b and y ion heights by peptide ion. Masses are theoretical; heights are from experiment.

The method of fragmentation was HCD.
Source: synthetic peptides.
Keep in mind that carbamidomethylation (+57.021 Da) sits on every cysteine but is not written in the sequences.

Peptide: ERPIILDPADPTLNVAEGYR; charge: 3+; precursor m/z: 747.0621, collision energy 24
m/z=175.1190 | ab=50 | id=y1
m/z=286.1510 | ab=50 | id=b2
m/z=338.1823 | ab=20 | id=y2
m/z=361.7316 | ab=20 | id=b6²⁺
m/z=395.2037 | ab=120 | id=y3
m/z=419.2451 | ab=70 | id=b7²⁺
m/z=461.2431 | ab=20 | id=y8²⁺
m/z=467.7715 | ab=180 | id=b8²⁺
m/z=496.2878 | ab=60 | id=b4
m/z=503.2900 | ab=30 | id=b9²⁺
m/z=524.2463 | ab=130 | id=y4
m/z=560.2933 | ab=999 | id=y10²⁺
m/z=560.8035 | ab=709 | id=b10²⁺
m/z=595.2834 | ab=500 | id=y5
m/z=609.3299 | ab=20 | id=b11²⁺
m/z=609.3719 | ab=120 | id=b5
m/z=617.8068 | ab=160 | id=y11²⁺
m/z=659.8537 | ab=80 | id=b12²⁺
m/z=694.3519 | ab=170 | id=y6
m/z=701.8517 | ab=310 | id=y13²⁺
m/z=716.3958 | ab=80 | id=b13²⁺
m/z=722.4559 | ab=230 | id=b6
m/z=759.3652 | ab=30 | id=y14²⁺
m/z=773.4172 | ab=100 | id=b14²⁺
m/z=808.3948 | ab=529 | id=y7
m/z=822.9514 | ab=160 | id=b15²⁺
m/z=837.4828 | ab=759 | id=b7
m/z=858.4700 | ab=20 | id=b16²⁺
m/z=921.4789 | ab=160 | id=y8
m/z=922.9913 | ab=10 | id=b17²⁺
m/z=1005.5728 | ab=220 | id=b9
m/z=1022.5266 | ab=100 | id=y9
m/z=1119.5793 | ab=519 | id=y10
m/z=1120.5997 | ab=909 | id=b10
m/z=1234.6062 | ab=120 | id=y11
m/z=1305.6433 | ab=20 | id=y12
m/z=1318.7002 | ab=40 | id=b12
m/z=1402.6962 | ab=40 | id=y13
m/z=1431.7842 | ab=10 | id=b13

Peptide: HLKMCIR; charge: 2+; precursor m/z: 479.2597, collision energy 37
m/z=175.1190 | ab=250 | id=y1
m/z=251.1503 | ab=450 | id=b2
m/z=288.2030 | ab=30 | id=y2
m/z=448.2337 | ab=50 | id=y3
m/z=579.2742 | ab=310 | id=y4
m/z=707.3691 | ab=999 | id=y5
m/z=820.4532 | ab=579 | id=y6

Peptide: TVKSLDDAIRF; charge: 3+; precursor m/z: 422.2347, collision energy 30
m/z=166.0863 | ab=250 | id=y1
m/z=201.1234 | ab=250 | id=b2
m/z=322.1874 | ab=450 | id=y2
m/z=329.2183 | ab=50 | id=b3
m/z=416.2504 | ab=80 | id=b4
m/z=435.2714 | ab=999 | id=y3
m/z=506.3085 | ab=749 | id=y4
m/z=532.7904 | ab=430 | id=y9²⁺
m/z=582.3246 | ab=90 | id=y10²⁺
m/z=621.3355 | ab=599 | id=y5
m/z=644.3614 | ab=90 | id=b6
m/z=736.3624 | ab=250 | id=y6
m/z=759.3883 | ab=70 | id=b7
m/z=849.4465 | ab=130 | id=y7
m/z=936.4785 | ab=430 | id=y8

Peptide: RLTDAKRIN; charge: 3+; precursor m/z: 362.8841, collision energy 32
m/z=133.0608 | ab=120 | id=y1
m/z=270.1924 | ab=180 | id=b2
m/z=301.1927 | ab=200 | id=y5²⁺
m/z=371.2401 | ab=150 | id=b3
m/z=402.2459 | ab=220 | id=y3
m/z=421.2538 | ab=60 | id=b7²⁺
m/z=486.2671 | ab=999 | id=b4
m/z=530.3409 | ab=280 | id=y4
m/z=601.3780 | ab=110 | id=y5

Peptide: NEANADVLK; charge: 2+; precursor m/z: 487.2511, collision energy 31
m/z=147.1128 | ab=270 | id=y1
m/z=244.0928 | ab=450 | id=b2
m/z=260.1969 | ab=230 | id=y2
m/z=315.1299 | ab=140 | id=b3
m/z=359.2653 | ab=220 | id=y3
m/z=474.2922 | ab=150 | id=y4
m/z=545.3293 | ab=210 | id=y5
m/z=659.3723 | ab=509 | id=y6
m/z=730.4094 | ab=999 | id=y7
m/z=859.4520 | ab=80 | id=y8

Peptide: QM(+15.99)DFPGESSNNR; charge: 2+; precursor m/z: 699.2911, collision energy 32
m/z=175.1190 | ab=40 | id=y1
m/z=276.1013 | ab=50 | id=b2
m/z=289.1619 | ab=10 | id=y2
m/z=391.1282 | ab=20 | id=b3
m/z=403.2048 | ab=10 | id=y3
m/z=430.6965 | ab=160 | id=y8²⁺
m/z=490.2368 | ab=30 | id=y4
m/z=504.2307 | ab=20 | id=y9²⁺
m/z=538.1966 | ab=20 | id=b4
m/z=577.2689 | ab=140 | id=y5
m/z=706.3115 | ab=50 | id=y6
m/z=763.3329 | ab=160 | id=y7
m/z=860.3857 | ab=999 | id=y8
m/z=1007.4541 | ab=120 | id=y9
m/z=1122.4811 | ab=170 | id=y10

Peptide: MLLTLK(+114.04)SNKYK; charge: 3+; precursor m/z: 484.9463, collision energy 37
m/z=147.1128 | ab=529 | id=y1
m/z=245.1318 | ab=440 | id=b2
m/z=310.1761 | ab=519 | id=y2
m/z=358.2159 | ab=30 | id=b3
m/z=438.2711 | ab=220 | id=y3
m/z=441.2456 | ab=320 | id=y6²⁺
m/z=497.7876 | ab=390 | id=y7²⁺
m/z=548.3115 | ab=490 | id=y8²⁺
m/z=552.3140 | ab=210 | id=y4
m/z=604.8535 | ab=210 | id=y9²⁺
m/z=639.3461 | ab=999 | id=y5
m/z=661.3956 | ab=40 | id=y10²⁺
m/z=881.4839 | ab=899 | id=y6
m/z=994.5680 | ab=450 | id=y7
m/z=1095.6157 | ab=410 | id=y8

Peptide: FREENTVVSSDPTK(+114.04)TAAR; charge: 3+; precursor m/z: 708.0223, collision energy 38
m/z=175.1190 | ab=110 | id=y1
m/z=246.1561 | ab=40 | id=y2
m/z=317.1932 | ab=50 | id=y3
m/z=389.1799 | ab=90 | id=b6²⁺
m/z=418.2408 | ab=200 | id=y4
m/z=429.7432 | ab=260 | id=y7²⁺
m/z=433.2194 | ab=80 | id=b3
m/z=562.2620 | ab=80 | id=b4
m/z=660.3787 | ab=160 | id=y5
m/z=676.3049 | ab=170 | id=b5
m/z=761.4265 | ab=210 | id=y6
m/z=777.3526 | ab=529 | id=b6
m/z=858.4792 | ab=999 | id=y7
m/z=876.4210 | ab=420 | id=b7
m/z=973.5061 | ab=120 | id=y8
m/z=974.4739 | ab=60 | id=b17²⁺
m/z=975.4894 | ab=120 | id=b8
m/z=1060.5382 | ab=130 | id=y9
m/z=1062.5215 | ab=40 | id=b9
m/z=1147.5702 | ab=330 | id=y10
m/z=1149.5535 | ab=40 | id=b10
m/z=1246.6385 | ab=110 | id=y11
m/z=1264.5804 | ab=210 | id=b11